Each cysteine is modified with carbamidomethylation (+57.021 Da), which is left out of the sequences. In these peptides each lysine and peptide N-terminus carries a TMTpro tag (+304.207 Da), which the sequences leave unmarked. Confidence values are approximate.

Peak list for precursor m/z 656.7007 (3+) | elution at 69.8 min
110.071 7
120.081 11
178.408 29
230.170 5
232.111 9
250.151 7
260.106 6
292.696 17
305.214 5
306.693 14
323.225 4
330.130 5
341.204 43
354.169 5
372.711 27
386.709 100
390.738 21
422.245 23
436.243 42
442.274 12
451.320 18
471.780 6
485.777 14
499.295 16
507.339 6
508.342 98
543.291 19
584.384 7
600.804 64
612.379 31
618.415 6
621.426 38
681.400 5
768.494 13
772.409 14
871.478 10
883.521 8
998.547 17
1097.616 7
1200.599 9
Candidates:
1. HGICVVDDFLGK, probability 99%
Chemical formula: C76[13C]14H144N18[15N]4O24S; Theoretical neutral mass: 1967.0796 Da; Error: +0.4 ppm; Share of listed intensity explained: 76%; Bonds covered: 11 of 11; Protein match: Egl nine homolog 1 (EGLN1, Q9GZT9); Species: Homo sapiens
Peak annotations:
ion	m/z
imm H	110.07
imm F	120.08
int CV-CO	232.11
b(2)++	250.15
int CV	260.11
intact tag	305.21
b(3)++	306.69
int VDD	330.13
b(4)++	386.71
b(5)++	436.24
b(1)+	442.27
y(1)+	451.32
b(6)++	485.78
b(2)+	499.30
y(2)+	508.34
b(7)++	543.29
a(3)+	584.38
b(8)++	600.80
b(3)+	612.38
y(3)+	621.43
y(4)+	768.49
b(4)+	772.41
b(5)+	871.48
y(5)+	883.52
y(6)+	998.55
y(7)+	1097.62
b(8)+	1200.60

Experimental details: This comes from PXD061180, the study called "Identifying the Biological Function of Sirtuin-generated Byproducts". Organism(s): Homo sapiens. Recorded for this sample: strain: HCT116; material: cell lysate; extract: soluble fraction after 48-58 °C heat gradient; multiplexed treatments: water control, O-acetyl-ADP-ribose, ADP-ribose, nicotinamide, NAD, AMP (1 mM each). The peptides come from proteins digested with trypsin. MS2 spectra: HCD, acquired on Orbitrap Fusion Lumos.